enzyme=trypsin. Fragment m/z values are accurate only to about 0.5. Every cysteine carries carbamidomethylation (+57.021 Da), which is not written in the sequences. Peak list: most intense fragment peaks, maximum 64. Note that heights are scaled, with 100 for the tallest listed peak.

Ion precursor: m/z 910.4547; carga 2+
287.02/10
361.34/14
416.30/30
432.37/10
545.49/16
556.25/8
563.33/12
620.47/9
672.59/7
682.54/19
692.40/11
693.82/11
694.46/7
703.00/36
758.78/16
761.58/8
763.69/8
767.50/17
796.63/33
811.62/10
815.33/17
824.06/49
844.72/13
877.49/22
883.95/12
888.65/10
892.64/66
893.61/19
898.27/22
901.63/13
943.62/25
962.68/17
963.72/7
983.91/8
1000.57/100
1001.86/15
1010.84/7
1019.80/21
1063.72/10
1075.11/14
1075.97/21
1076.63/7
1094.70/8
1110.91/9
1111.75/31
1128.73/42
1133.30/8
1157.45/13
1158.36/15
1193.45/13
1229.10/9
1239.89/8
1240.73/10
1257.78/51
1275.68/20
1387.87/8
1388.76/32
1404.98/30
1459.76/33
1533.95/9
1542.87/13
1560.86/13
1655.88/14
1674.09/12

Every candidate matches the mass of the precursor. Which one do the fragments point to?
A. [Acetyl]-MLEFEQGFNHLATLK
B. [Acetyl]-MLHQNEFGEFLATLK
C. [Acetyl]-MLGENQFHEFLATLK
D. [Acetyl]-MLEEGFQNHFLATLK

Candidate A: [Acetyl]-MLEFEQGFNHLATLK. Count the b and y ions that match: 25 for A, 15 for B, 15 for C and 20 for D.

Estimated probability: 99%
Peak assignments: [(361.34, "y3"), (416.30, "b3"), (432.37, "y4"), (545.49, "y5"), (563.33, "b4"), (620.47, "y11-H2O²⁺"), (682.54, "y6"), (692.40, "b5"), (703.00, "y12²⁺"), (767.50, "y13²⁺"), (796.63, "y7"), (824.06, "y14²⁺"), (877.49, "b7"), (901.63, "prec-H2O²⁺"), (943.62, "y8"), (1000.57, "y9"), (1111.75, "y10-NH3"), (1128.73, "y10"), (1239.89, "y11-H2O"), (1240.73, "y11-NH3"), (1257.78, "y11"), (1275.68, "b10"), (1387.87, "y12-NH3"), (1388.76, "b11"), (1404.98, "y12"), (1459.76, "b12"), (1533.95, "y13"), (1542.87, "b13-H2O"), (1560.86, "b13"), (1655.88, "b14-H2O")]